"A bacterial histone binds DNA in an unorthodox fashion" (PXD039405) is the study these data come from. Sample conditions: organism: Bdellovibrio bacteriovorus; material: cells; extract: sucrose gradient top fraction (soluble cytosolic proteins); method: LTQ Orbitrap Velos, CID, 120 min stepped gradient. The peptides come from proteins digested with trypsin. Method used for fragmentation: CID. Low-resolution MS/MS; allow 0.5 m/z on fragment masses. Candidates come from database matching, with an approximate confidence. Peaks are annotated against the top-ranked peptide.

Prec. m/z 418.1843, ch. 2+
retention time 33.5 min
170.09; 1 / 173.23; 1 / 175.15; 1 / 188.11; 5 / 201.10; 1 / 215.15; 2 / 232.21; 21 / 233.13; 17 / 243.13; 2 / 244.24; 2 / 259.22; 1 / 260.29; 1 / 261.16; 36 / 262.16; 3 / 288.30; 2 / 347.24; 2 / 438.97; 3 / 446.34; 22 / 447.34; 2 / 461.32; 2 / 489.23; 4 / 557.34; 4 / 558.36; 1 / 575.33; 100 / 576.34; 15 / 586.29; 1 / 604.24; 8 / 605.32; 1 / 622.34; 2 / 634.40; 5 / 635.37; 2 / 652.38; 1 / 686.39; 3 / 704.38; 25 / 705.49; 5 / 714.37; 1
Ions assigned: y(2) (232.21), y(3) (347.24), y(4) (446.34), y(5) (575.33), y(6) (704.38), b(2) (261.16), b(4) (489.23), b(5) (604.24), y(5)-H2O (557.34), y(6)-H2O (686.39), b(2)-H2O (243.13), y(4) 13C (447.34), y(5) 13C (576.34), b(5) 13C (605.32), y(6) 13C (705.49)
Plausible peptides:
  MEEVDGR (99%)
PTMs: none | Formula: C32H54N10O14S | Theoretical neutral mass: 834.3542 Da | Mass error: -0.1 ppm | Intensity explained: 82% | Bonds covered: 5 of 6 | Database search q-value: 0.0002 | Organism: Bdellovibrio bacteriovorus | Observed mass: 834.354 Da | Residues whose order the peaks leave open: G6-R7